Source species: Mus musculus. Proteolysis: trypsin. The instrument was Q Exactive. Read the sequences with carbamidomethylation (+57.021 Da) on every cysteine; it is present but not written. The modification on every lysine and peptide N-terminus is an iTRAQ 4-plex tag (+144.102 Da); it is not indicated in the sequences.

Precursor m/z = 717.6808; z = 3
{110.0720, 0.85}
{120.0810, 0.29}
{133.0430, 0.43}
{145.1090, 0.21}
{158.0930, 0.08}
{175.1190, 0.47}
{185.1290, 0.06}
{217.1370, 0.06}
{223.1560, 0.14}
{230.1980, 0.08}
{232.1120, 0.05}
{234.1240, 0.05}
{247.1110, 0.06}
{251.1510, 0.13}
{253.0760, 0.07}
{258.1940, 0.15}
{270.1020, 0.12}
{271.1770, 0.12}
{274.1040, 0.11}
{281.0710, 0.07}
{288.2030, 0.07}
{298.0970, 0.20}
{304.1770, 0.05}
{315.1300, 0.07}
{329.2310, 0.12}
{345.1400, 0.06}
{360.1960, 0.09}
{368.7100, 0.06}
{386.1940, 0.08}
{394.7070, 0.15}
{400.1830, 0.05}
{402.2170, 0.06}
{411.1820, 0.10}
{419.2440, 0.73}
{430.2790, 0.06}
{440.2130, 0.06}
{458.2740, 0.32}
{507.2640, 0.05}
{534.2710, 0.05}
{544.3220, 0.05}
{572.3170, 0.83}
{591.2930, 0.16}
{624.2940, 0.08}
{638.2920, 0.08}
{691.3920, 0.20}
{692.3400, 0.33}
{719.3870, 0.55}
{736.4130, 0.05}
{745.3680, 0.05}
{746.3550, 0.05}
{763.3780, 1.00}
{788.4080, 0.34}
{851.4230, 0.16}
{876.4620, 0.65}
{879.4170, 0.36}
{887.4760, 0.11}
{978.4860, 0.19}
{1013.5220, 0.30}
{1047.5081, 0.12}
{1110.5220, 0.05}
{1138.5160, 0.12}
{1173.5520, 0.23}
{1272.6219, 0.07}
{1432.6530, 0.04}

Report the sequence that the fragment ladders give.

The neutral mass of the precursor (m/z 717.6808, 3+) is 2150.021 Da.

Take water plus a proton (19.018) as the start and read the y series from the C-terminus:
y1 175.1190: +156.1012 = R
y2 288.2030: +113.0840 = L/I
y3 419.2440: +131.0410 = M
y4 534.2710: +115.0270 = D
y5 591.2930: +57.0220 = G
y6 692.3400: +101.0470 = T
y7 763.3780: +71.0380 = A
y8 876.4620: +113.0840 = L/I
y9 1013.5220: +137.0600 = H
y10 1173.5520: +160.0300 = C(+57.02)
y11 1272.6219: +99.0699 = V
y12 1432.6530: +160.0311 = C(+57.02)
Delta mass, final y ion to intact peptide (MH+): 718.37 = an unread stretch

b ladder (N-terminus first), start = proton (1.007):
b1 258.1940: +257.1867 = L/I with the terminal +144.10
b2 329.2310: +71.0370 = A
b3 458.2740: +129.0430 = E
b4 572.3170: +114.0430 = N
b5 719.3870: +147.0700 = F
b6 879.4170: +160.0300 = C(+57.02)
b7 978.4860: +99.0690 = V
b8 1138.5160: +160.0300 = C(+57.02)

The peptide comes out as LAENFCVCHLATGDMLR, calculated mass 2150.019 Da. The ladders do not distinguish L from I.

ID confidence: 0.99
Ions assigned: imm H at 110.0720, imm F at 120.0810, imm C(cam) at 133.0430, tag ion at 145.1090, y1-NH3 at 158.0930, y1 at 175.1190, internal LA at 185.1290, internal HL-CO at 223.1560, a1 at 230.1980, internal HL at 251.1510, b1 at 258.1940, internal CH-CO at 270.1020, y2-NH3 at 271.1770, internal TGD at 274.1040, y2 at 288.2030, internal CH at 298.0970, internal AEN at 315.1300, b2 at 329.2310, internal ATGD at 345.1400, y3-NH3 at 402.2170, internal CHL at 411.1820, y3 at 419.2440, a3 at 430.2790, b3 at 458.2740, y9^2 at 507.2640, y4 at 534.2710, a4 at 544.3220, b4 at 572.3170, y5 at 591.2930, b9^2 at 638.2920, a5 at 691.3920, y6 at 692.3400, b5 at 719.3870, y7-H2O at 745.3680, y7-NH3 at 746.3550, y7 at 763.3780, a6 at 851.4230, y8 at 876.4620, b6 at 879.4170, b7 at 978.4860, y9 at 1013.5220, a8 at 1110.5220, b8 at 1138.5160, y10 at 1173.5520, y11 at 1272.6219, y12 at 1432.6530